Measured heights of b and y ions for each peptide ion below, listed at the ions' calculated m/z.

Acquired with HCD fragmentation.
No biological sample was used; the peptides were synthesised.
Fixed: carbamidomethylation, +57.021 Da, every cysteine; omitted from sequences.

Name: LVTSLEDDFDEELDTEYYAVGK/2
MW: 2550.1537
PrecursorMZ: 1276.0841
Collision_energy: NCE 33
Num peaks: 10
147.113 228 y1
204.134 999 y2
213.160 706 b2
303.203 584 y3
314.207 319 b3
374.240 807 y4
537.303 980 y5
700.366 470 y6
930.457 326 y8
1416.653 324 y12

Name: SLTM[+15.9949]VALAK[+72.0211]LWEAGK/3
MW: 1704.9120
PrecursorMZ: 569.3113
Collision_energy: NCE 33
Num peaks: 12
147.113 241 y1
201.123 239 b2
204.134 250 y2
275.171 494 y3
404.214 345 y4
548.275 166 b5
590.293 999 y5
619.312 206 b6
703.377 678 y6
803.433 109 b8
903.493 203 y7
974.531 240 y8

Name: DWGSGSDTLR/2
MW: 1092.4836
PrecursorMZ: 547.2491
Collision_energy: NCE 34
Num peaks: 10
175.119 92 y1
288.203 26 y2
302.114 139 b2
359.135 30 b3
389.251 132 y3
504.278 32 y4
591.310 40 y5
648.331 176 y6
735.363 187 y7
792.385 999 y8

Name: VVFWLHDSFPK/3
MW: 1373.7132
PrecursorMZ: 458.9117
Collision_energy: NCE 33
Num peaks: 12
147.113 362 y1
199.144 348 b2
244.166 999 y2
365.680 320 y6++
391.234 219 y3
422.222 158 y7++
478.266 332 y4
588.795 202 y9++
593.293 290 y5
730.352 869 y6
843.436 607 y7
1029.515 216 y8

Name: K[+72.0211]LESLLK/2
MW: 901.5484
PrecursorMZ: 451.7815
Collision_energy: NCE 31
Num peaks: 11
147.113 434 y1
260.197 147 y2
265.645 11 b4++
314.207 338 b2
322.187 17 b5++
443.250 330 b3
460.313 171 y4
530.282 54 b4
589.356 999 y5
643.366 78 b5
756.450 35 b6

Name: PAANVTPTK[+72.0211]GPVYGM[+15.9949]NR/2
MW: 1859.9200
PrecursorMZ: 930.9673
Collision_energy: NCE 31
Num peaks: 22
169.097 449 b2
175.119 111 y1
240.134 406 b3
289.162 7 y2
354.177 600 b4
453.246 488 b5
493.219 223 y4
554.293 343 b6
651.346 15 b7
654.324 41 y11++
656.282 149 y5
704.848 81 y12++
713.372 115 b14++
754.382 60 y13++
852.403 68 y7
909.425 524 y8
1009.531 6 b10
1307.641 999 y11
1408.689 432 y12
1425.737 6 b14
1507.757 39 y13
1621.800 56 y14

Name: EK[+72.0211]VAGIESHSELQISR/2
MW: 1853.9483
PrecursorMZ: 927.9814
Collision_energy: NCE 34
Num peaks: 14
175.119 653 y1
330.166 999 b2
375.235 210 y3
429.234 422 b3
485.259 244 y8++
616.378 191 y5
713.868 186 y13++
832.452 412 y7
969.511 400 y8
1056.543 583 y9
1185.586 648 y10
1355.691 791 y12
1426.729 790 y13
1525.797 548 y14

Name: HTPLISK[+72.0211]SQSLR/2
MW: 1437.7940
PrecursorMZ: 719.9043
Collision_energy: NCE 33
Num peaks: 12
175.119 73 y1
239.114 512 b2
288.203 40 y2
375.235 15 y3
590.326 33 y5
600.851 76 y10++
790.442 31 y6
877.474 163 y7
990.558 102 y8
1103.642 61 y9
1200.695 999 y10
1301.742 62 y11

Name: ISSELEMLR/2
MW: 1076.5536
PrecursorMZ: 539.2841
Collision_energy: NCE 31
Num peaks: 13
175.119 595 y1
201.123 507 b2
288.155 9 b3
288.203 278 y2
417.198 136 b4
419.243 215 y3
439.226 44 y7++
482.742 13 y8++
548.286 470 y4
661.370 650 y5
790.413 245 y6
877.445 999 y7
964.477 790 y8

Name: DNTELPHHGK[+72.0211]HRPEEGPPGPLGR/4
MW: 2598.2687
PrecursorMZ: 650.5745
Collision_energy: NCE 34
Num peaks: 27
175.119 212 y1
221.642 73 y4++
230.077 420 b2
331.125 60 b3
345.224 44 y3
347.206 62 y7++
442.277 147 y4
499.299 251 y5
531.262 48 b13+++
596.352 585 y6
598.312 473 y16+++
631.336 84 y12++
643.998 403 y17+++
676.349 999 y18+++
693.404 46 y7
699.865 180 y13++
714.043 274 y19+++
750.426 70 y8
757.058 331 y20+++
790.740 494 y21+++
799.924 62 y14++
828.434 733 y15++
896.964 874 y16++
953.943 70 b16++
965.493 172 y17++
1014.020 188 y18++
1105.564 111 y11

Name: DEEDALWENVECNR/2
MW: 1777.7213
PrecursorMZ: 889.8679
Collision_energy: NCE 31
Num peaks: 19
175.119 641 y1
245.077 603 b2
374.119 152 b3
449.193 331 y3
489.146 259 b4
553.738 7 y8++
560.183 317 b5
578.235 476 y4
610.280 10 y9++
673.268 175 b6
677.304 135 y5
767.833 30 y12++
791.346 459 y6
859.347 47 b7
920.389 504 y7
1106.468 999 y8
1201.501 39 b10
1219.552 439 y9
1405.616 13 y11